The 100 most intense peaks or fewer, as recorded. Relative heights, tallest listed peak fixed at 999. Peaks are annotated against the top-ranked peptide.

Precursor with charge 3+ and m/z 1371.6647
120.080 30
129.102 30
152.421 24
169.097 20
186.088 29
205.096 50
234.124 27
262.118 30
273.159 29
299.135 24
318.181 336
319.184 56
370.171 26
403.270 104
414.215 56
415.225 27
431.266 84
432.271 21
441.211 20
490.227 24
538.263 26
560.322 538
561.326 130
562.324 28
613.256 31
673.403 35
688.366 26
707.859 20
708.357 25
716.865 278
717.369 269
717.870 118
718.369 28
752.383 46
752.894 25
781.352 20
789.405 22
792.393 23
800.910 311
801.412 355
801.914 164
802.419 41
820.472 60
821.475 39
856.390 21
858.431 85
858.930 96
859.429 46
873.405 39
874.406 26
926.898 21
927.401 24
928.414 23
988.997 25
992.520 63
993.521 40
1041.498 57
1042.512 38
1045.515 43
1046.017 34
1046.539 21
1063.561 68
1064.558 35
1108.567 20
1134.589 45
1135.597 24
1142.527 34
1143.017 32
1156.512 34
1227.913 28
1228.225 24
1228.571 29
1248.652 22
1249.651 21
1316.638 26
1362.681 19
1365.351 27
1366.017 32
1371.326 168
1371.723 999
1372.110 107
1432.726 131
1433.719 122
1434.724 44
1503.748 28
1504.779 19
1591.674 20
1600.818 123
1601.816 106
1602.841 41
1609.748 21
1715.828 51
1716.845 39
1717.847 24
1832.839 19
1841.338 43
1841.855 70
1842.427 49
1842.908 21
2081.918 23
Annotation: y5 at 560.322, y6 at 673.403, y7 at 820.472, y9 at 992.520, y10 at 1063.561, y11 at 1134.589, y12 at 1248.652, y14 at 1432.726, y14(2+) at 716.865, y15 at 1503.748, y15(2+) at 752.383, y16 at 1600.818, y16(2+) at 800.910, y17 at 1715.828, y17(2+) at 858.431, y20(2+) at 1045.515, b2 at 205.096, b3 at 318.181, b4 at 431.266, y1-18 at 129.102, y10-17 at 1046.539, y14-18(2+) at 707.859, y14-17(2+) at 708.357, y16-17(2+) at 792.393, y36-18(2+) at 1832.839, a4 at 403.270, int PA at 169.097, int NA at 186.088, int NF-28 at 234.124, int NF at 262.118, int PSN at 299.135, int APSN at 370.171, int PGMK at 414.215, int PSNAA at 441.211, int NFID at 490.227, int PAPSNA at 538.263, immonium F at 120.080, b3 M+1 at 319.184, b4 M+1 at 432.271, y5 M+1 at 561.326, y5 M+2 at 562.324, y14(2+) M+1 at 717.369, y14(2+) M+2 at 717.870, y14(2+) M+3 at 718.369, y16(2+) M+1 at 801.412, y16(2+) M+2 at 801.914, y16(2+) M+3 at 802.419, y7 M+1 at 821.475, y17(2+) M+1 at 858.930, y17(2+) M+2 at 859.429, y9 M+1 at 993.521, y20(2+) M+1 at 1046.017, y10 M+1 at 1064.558, y11 M+1 at 1135.597, y12 M+1 at 1249.651, y14 M+1 at 1433.719, y14 M+2 at 1434.724, y16 M+1 at 1601.816, y17 M+1 at 1716.845, y17 M+2 at 1717.847
Peptide: FGIIPCEGYGLTEASPVCSVNFIDPAPSNAAGDFIPGMKK
P(correct): 0.90
Lower-ranked matches: none found
Monoisotopic mass: 4111.9733 Da | Mass error: -0.3 ppm | Matched intensity: 67% | Bonds covered: 15 of 39 | From protein: AMP-dependent synthetase and ligase (Amuc_1720, B2UMI2) | Measured neutral mass: 4111.972 Da

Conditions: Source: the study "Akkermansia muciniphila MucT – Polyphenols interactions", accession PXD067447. Taxonomy: Akkermansia muciniphila ATCC BAA-835. Conditions of this sample: strain: MucT (ATCC BAA-835); material: cells; medium: basal medium; treatment: vehicle control; time: 12 h. The digest was prepared with trypsin. Instrument: Orbitrap Exploris 480, HCD.